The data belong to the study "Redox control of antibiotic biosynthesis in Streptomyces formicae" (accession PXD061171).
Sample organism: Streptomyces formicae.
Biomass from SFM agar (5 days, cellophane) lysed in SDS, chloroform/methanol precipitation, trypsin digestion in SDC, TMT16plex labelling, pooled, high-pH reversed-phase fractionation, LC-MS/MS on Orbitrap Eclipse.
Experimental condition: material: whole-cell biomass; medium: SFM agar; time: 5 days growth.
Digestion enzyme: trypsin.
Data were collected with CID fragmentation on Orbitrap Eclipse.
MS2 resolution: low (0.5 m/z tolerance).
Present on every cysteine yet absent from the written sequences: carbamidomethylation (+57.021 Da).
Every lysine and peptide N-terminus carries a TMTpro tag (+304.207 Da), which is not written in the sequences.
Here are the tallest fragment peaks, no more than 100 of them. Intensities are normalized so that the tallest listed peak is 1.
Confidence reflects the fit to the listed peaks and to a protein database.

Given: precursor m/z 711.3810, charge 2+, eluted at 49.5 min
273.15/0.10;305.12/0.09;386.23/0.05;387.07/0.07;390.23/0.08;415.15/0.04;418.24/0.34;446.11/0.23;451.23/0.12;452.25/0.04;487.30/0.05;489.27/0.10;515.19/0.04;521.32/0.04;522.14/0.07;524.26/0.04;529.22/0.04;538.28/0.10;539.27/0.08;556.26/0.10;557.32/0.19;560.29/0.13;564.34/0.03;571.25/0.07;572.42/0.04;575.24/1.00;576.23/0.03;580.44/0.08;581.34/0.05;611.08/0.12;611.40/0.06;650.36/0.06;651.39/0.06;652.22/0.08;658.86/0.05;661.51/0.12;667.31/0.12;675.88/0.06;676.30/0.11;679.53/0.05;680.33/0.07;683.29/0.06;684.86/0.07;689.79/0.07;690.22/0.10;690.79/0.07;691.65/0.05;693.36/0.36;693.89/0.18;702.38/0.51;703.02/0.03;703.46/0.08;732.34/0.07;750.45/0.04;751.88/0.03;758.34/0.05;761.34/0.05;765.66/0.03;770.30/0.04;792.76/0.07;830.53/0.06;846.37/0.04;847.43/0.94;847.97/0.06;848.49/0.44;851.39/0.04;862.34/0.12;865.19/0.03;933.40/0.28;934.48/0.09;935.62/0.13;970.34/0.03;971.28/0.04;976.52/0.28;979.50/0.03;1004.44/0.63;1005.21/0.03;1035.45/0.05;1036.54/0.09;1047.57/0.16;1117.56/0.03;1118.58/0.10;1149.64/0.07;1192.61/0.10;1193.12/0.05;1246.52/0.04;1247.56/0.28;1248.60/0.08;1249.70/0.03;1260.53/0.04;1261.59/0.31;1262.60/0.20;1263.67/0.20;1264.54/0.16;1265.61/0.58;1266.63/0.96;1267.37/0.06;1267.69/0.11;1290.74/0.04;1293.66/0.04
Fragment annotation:
  390.23 a1
  418.24 b1
  446.11 y4
  489.27 b2
  557.32 y5-18
  560.29 b3
  575.24 y5
  576.23 y5 iso1
  661.51 b4
  690.22 y6
  702.38 precursor-18^2+
  732.34 b5
  761.34 y7
  847.43 b6
  862.34 y8
  933.40 y9
  934.48 y9 iso1
  976.52 b7
  1004.44 y10
  1047.57 b8
  1118.58 b9
  1247.56 b10
  1248.60 b10 iso1
Best hit: LAATADEAAER
Conf.: confident
PTMs: only the fixed ones
Matched intensity: 44%
Backbone bonds with an ion: 10 of 10
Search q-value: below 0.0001
Protein match: Abortive infection protein (KY5_4181c, A0A291QBW2)
Position in protein: 113-123
Taxon: Streptomyces formicae
Order not shown by the fragments: none